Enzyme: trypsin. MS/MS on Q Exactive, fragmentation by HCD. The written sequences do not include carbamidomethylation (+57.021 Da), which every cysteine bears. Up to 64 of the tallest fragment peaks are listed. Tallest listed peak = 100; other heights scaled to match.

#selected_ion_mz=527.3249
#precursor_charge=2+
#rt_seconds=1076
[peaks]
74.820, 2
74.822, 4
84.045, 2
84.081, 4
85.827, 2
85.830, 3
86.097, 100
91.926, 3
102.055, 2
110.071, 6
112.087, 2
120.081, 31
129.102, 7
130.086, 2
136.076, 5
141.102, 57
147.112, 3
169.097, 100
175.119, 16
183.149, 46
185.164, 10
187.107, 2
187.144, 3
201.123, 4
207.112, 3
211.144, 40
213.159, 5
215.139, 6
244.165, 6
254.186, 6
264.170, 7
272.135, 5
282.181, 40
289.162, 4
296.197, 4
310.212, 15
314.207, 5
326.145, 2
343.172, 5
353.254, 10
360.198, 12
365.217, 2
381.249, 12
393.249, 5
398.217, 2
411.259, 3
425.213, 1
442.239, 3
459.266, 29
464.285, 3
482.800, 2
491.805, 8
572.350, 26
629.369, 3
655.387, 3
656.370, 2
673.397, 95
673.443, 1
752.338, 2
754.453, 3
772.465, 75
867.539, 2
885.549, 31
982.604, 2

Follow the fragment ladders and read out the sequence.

Precursor (2+) at m/z 527.3249: neutral mass 1052.635 Da.

Starting from water plus a proton (19.018), the y series reads from the C-terminus:
y1 175.119: +156.101 = R
y2 289.162: +114.043 = N
y3 360.198: +71.036 = A
y4 459.266: +99.068 = V
y5 572.350: +113.084 = L/I
y6 673.397: +101.047 = T
y7 772.465: +99.068 = V
y8 885.549: +113.084 = L/I
y9 982.604: +97.055 = P
MH+ minus the last y ion: 71.04 = A

b series read N-terminus first; origin at a proton (1.007):
b2 169.097: +168.090 = a gap (could be A + P, in either order)
b3 282.181: +113.084 = L/I
b4 381.249: +99.068 = V

The spectrum matches APIVTIVANR, whose calculated mass is 1052.634 Da. Caveat: nothing in these steps tells L from I.

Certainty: 99%
Explained peaks:
y(1)	175.119
y(2)	289.162
y(3)	360.198
y(4)	459.266
y(5)	572.350
y(6)	673.397
y(7)	772.465
y(8)	885.549
y(9)	982.604
y(9)^2	491.805
b(2)	169.097
b(3)	282.181
b(4)	381.249
y(2)-17	272.135
y(3)-17	343.172
y(4)-17	442.239
y(6)-18	655.387
y(6)-17	656.370
y(7)-18	754.453
y(8)-18	867.539
y(9)-18^2	482.800
b(3)-18	264.170
b(5)-18	464.285
a(2)	141.102
a(3)	254.186
a(4)	353.254
int. PI-28	183.149
int. IV-28	185.164
int. TI-28	187.144
int. VT	201.123
int. PI	211.144
int. IV	213.159
int. TI	215.139
int. IVT-18	296.197
int. PIV	310.212
int. IVT	314.207
int. PIVT	411.259
L/I immonium	86.097
R-17 immonium	112.087